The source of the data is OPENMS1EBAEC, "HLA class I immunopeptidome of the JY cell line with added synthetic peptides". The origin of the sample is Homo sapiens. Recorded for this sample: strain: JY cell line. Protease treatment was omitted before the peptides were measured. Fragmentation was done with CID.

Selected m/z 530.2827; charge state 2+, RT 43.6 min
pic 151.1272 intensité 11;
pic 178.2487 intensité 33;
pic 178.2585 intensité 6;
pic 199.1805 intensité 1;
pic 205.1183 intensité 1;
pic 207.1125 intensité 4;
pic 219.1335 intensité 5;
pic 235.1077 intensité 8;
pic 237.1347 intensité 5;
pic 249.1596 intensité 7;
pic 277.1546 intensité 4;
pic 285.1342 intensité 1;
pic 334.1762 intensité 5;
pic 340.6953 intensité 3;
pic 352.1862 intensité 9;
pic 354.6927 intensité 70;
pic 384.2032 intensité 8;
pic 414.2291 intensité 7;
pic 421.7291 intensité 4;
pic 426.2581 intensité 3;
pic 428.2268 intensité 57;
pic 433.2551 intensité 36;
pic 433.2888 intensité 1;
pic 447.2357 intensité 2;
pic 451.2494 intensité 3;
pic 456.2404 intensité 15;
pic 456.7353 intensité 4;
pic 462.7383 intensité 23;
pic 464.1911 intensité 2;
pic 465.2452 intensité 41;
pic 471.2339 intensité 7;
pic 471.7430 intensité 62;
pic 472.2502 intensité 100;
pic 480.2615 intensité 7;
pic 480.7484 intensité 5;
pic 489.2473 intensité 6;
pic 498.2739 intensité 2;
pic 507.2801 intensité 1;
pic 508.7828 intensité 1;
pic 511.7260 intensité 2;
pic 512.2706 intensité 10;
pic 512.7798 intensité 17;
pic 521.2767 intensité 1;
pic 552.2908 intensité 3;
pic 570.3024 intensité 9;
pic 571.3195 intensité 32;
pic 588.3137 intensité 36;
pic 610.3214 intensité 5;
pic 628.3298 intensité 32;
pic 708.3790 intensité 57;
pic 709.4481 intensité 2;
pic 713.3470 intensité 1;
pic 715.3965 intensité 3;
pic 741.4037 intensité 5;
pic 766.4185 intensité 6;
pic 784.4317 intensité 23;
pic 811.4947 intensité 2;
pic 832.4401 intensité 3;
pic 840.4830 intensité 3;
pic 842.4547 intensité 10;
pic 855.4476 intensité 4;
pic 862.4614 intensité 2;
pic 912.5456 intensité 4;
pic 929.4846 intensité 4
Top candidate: RISDVHFSV
Est. probability: 0.99
Mods: none | Elemental formula: C47H74N14O14 | Calculated monoisotopic mass: 1058.5509 Da | Mass error: -0.0 ppm | Matched intensity: 60% | Bond coverage: 5 of 8 | Protein: Chromobox protein homolog 6 (CBX6, O95503) | Protein positions: 91-99 | Species: Homo sapiens
Matched peaks: 205.1183 is y2; 207.1125 is int(FS-CO); 235.1077 is int(FS); 237.1347 is int(VH); 277.1546 is b5-H2O++; 285.1342 is int(HF); 334.1762 is y3-H2O; 352.1862 is y3; 354.6927 is b6++; 384.2032 is int(VHF); 428.2268 is b7++; 462.7383 is b8-H2O++; 471.2339 is y4-H2O; 471.7430 is b8++; 472.2502 is b4; 489.2473 is y4; 521.2767 is precursor-H2O++; 570.3024 is y5-H2O; 571.3195 is b5; 588.3137 is y5; 708.3790 is b6; 855.4476 is b7